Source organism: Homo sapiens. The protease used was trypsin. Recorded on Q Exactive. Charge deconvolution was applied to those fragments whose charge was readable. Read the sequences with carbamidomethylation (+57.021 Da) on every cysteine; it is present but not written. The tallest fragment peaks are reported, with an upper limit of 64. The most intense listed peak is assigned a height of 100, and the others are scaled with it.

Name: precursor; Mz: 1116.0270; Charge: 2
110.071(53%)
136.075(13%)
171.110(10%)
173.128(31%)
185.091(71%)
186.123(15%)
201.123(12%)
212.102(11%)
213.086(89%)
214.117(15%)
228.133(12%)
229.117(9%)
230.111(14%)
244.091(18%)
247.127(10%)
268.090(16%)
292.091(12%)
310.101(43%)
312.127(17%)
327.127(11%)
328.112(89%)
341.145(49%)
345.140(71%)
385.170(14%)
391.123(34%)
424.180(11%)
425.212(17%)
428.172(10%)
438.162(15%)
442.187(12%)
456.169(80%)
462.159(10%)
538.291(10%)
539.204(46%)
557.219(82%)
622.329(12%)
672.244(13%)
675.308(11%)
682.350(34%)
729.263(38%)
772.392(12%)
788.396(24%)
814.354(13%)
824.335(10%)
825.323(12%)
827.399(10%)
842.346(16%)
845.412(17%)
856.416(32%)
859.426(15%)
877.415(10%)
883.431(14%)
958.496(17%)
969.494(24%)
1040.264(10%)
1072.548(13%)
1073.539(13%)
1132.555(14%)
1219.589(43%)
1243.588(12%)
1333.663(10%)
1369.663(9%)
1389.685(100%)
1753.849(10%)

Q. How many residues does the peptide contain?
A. 21 residues in total.

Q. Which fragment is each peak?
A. 1389.69: y13; 328.11: b3; 213.09: b2; 557.22: b5; 456.17: b4; 345.14: internal-DQT; 185.09: a2; 110.07: imm H; 341.15: internal-PDQ; 539.20: b5-H2O; 1219.59: y11; 310.10: b3-H2O; 729.26: b7; 682.35: y6; 856.42: y8; 173.13: internal-LS-CO; 969.49: y9; 244.09: internal-DQ; 425.21: internal-LSSH; 312.13: internal-SSH; 842.35: b8; 214.12: internal-NV; 438.16: b4-H2O; 186.12: internal-NV-CO; 230.11: internal-QT; 1132.56: y10; 814.35: a8; 672.24: b6; 136.08: imm Y; 201.12: internal-LS; 825.32: b8-NH3; 228.13: internal-GLG; 212.10: internal-QT-H2O; 327.13: internal-DQT-H2O; 247.13: y2; 824.34: b8-H2O; 428.17: a4; 171.11: internal-GL; 229.12: y2-H2O

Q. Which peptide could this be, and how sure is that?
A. DPDQTDGLGLSYLSSHIANVE (near certain, 99%)

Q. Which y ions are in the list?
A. y2, y6, y8, y9, y10, y11 and y13.

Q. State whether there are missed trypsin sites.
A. No missed cleavages.

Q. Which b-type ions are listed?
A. b2, b3, b4, b5, b6, b7 and b8.